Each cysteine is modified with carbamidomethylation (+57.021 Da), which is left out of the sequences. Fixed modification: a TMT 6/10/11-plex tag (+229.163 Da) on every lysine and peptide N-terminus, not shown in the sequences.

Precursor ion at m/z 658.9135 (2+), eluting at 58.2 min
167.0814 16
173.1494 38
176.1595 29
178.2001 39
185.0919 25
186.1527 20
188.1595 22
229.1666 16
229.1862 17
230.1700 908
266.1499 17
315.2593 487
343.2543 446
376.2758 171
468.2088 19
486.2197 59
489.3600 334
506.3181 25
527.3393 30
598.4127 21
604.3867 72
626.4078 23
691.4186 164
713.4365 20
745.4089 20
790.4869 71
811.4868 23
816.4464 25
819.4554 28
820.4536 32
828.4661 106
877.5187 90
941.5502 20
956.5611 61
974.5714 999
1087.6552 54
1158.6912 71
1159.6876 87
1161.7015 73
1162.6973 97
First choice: IPSVSDLK [99%]
Modifications: only the fixed ones | Monoisotopic mass: 1315.8117 Da | Explained intensity: 85% | Protein match: Elongation factor G, mitochondrial (Gfm1, Q8K0D5) | Location: 274-281
Peak annotations: 167.0814 is internal-PS-H2O; 185.0919 is internal-PS; 230.1700 is intact tag; 315.2593 is a1; 343.2543 is b1; 376.2758 is y1; 486.2197 is internal-PSVSD; 489.3600 is y2; 527.3393 is b3; 598.4127 is a4; 604.3867 is y3; 626.4078 is b4; 691.4186 is y4; 713.4365 is b5; 790.4869 is y5; 828.4661 is b6; 877.5187 is y6; 941.5502 is b7; 956.5611 is y7-H2O; 974.5714 is y7

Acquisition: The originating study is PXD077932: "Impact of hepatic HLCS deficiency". Organism(s): Mus musculus. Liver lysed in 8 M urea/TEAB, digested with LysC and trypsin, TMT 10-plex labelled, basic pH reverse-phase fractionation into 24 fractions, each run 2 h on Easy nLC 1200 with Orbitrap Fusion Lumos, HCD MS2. Recorded for this sample: run type: fraction series; material: liver; genotype: Hlcs floxed; time: 24 h fasted; tmt mix: eGFP-injected control and iCre-injected Hlcs liver knockout; fraction: 11. Proteins were subjected to digestion with trypsin. The instrument in this experiment was Orbitrap Fusion Lumos; ions were fragmented by HCD.